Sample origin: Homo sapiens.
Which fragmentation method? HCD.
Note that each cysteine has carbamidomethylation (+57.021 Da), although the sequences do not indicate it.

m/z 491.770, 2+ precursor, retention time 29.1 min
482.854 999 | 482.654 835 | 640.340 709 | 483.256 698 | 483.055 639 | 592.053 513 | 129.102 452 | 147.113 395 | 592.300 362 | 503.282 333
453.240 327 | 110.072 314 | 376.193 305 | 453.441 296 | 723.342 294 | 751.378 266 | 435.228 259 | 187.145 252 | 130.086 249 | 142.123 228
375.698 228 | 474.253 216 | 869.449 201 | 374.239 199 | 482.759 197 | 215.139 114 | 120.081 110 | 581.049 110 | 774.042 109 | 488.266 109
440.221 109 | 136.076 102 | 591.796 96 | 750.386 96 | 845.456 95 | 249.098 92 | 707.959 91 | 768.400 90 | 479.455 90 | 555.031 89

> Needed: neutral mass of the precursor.
From (m/z − 1.00728) × 2 we get 981.525 Da.

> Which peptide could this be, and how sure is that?
1. LTQHENIK 99%

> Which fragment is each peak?
110.072 [imm(H)], 129.102 [y1-H2O+], 130.086 [y1-NH3+], 147.113 [y1+], 187.145 [a2+], 215.139 [b2+], 374.239 [y3+], 375.698 [y6-H2O++], 376.193 [y6-NH3++], 435.228 [y7++], 483.256 [prec-NH3++], 503.282 [y4+], 640.340 [y5+], 723.342 [b6+], 750.386 [y6-H2O+], 751.378 [y6-NH3+], 768.400 [y6+], 869.449 [y7+]

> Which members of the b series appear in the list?
b2 and b6.

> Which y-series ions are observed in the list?
y1, y3, y4, y5, y6 and y7.

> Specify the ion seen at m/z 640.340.
It is y5+ at m/z 640.340: the last 5 residues (HENIK), charge 1+.

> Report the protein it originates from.
Spectrin beta chain, non-erythrocytic 1 (SPTBN1, Q01082), residues 1101 to 1108.